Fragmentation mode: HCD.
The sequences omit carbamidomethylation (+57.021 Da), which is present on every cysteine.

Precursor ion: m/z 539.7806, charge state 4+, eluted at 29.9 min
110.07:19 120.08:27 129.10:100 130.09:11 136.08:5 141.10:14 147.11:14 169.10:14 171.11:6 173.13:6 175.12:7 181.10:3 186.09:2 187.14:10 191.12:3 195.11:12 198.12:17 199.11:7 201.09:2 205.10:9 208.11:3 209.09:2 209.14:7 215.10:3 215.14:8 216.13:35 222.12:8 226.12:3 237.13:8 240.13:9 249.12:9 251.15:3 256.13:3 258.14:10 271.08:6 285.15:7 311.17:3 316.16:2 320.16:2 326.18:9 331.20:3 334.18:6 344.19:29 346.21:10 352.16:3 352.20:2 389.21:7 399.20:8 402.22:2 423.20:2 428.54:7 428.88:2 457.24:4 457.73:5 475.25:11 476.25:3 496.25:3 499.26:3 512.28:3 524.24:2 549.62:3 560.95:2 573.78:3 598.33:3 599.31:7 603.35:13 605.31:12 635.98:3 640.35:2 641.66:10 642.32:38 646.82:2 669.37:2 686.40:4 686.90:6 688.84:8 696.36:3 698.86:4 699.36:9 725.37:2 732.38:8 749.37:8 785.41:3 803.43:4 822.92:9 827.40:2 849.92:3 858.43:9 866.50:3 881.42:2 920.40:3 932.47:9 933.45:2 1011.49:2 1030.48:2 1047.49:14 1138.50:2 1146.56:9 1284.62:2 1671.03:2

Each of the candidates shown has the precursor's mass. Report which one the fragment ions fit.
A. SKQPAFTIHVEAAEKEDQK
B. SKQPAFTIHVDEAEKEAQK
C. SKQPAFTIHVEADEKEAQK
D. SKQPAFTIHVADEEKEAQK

Answer: B

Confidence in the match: very strong, 99%
Marked peaks:
y1-H2O: 129.10
y11^2: 642.32
b2: 216.13
b3: 344.19
imm F: 120.08
imm H: 110.07
b2-H2O: 198.12
int PA: 169.10
y1: 147.11
y9: 1047.49
int PA-CO: 141.10
y5: 603.35
y4: 475.25
y1-NH3: 130.09
int TI-CO: 187.14
y3: 346.21
y2-NH3: 258.14
y15^2: 858.43
b3-H2O: 326.18
y10: 1146.56
int FT: 249.12
y8: 932.47
y14^2: 822.92
int TI: 215.14
y13^2: 749.37
y6: 732.38
int HV: 237.13
int HV-CO: 209.14
y11^3: 428.54
b2-NH3: 199.11
y8-H2O^2: 457.73
y4-H2O: 457.24
y7: 803.43
y12^2: 698.86
int QP: 226.12
int FTIH: 499.26
int IH: 251.15
b5: 512.28
y7-H2O: 785.41
y15-NH3^2: 849.92
y10^2: 573.78
int HVD: 352.16
int VD: 215.10
int PAF: 316.16
y9-NH3: 1030.48
int AFT: 320.16
y9^2: 524.24
int TIH: 352.20
y7^2: 402.22
int EA: 201.09